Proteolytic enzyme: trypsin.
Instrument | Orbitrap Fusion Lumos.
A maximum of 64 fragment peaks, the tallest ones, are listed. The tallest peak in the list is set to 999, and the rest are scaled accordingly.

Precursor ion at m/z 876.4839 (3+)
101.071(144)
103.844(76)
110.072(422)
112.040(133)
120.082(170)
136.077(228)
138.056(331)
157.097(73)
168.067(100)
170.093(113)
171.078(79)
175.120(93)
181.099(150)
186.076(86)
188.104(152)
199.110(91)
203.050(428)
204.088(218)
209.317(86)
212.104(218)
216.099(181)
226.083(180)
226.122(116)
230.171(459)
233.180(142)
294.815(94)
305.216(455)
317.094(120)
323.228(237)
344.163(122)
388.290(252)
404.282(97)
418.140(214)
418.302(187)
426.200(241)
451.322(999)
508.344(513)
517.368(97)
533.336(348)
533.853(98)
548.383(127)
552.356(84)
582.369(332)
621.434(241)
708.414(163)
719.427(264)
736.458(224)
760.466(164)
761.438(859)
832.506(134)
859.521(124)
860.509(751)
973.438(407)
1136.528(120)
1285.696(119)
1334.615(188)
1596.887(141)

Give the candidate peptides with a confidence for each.
(tmtpro)-LDIDVPNVDVQGPELHMK(tmtpro) - 0.99

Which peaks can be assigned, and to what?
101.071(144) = immonium Q
103.844(76) = none
110.072(422) = immonium H
112.040(133) = none
120.082(170) = none
136.077(228) = none
138.056(331) = none
157.097(73) = none
168.067(100) = none
170.093(113) = none
171.078(79) = none
175.120(93) = none
181.099(150) = none
186.076(86) = none
188.104(152) = none
199.110(91) = none
203.050(428) = none
204.088(218) = none
209.317(86) = none
212.104(218) = none
216.099(181) = none
226.083(180) = none
226.122(116) = none
230.171(459) = none
233.180(142) = none
294.815(94) = none
305.216(455) = tag ion
317.094(120) = none
323.228(237) = none
344.163(122) = none
388.290(252) = none
404.282(97) = none
418.140(214) = none
418.302(187) = b1
426.200(241) = int. DVPN
451.322(999) = y1
508.344(513) = none
517.368(97) = none
533.336(348) = b2
533.853(98) = none
548.383(127) = none
552.356(84) = none
582.369(332) = y2
621.434(241) = none
708.414(163) = none
719.427(264) = y3
736.458(224) = none
760.466(164) = none
761.438(859) = b4
832.506(134) = y4
859.521(124) = none
860.509(751) = b5
973.438(407) = none
1136.528(120) = none
1285.696(119) = b9
1334.615(188) = none
1596.887(141) = none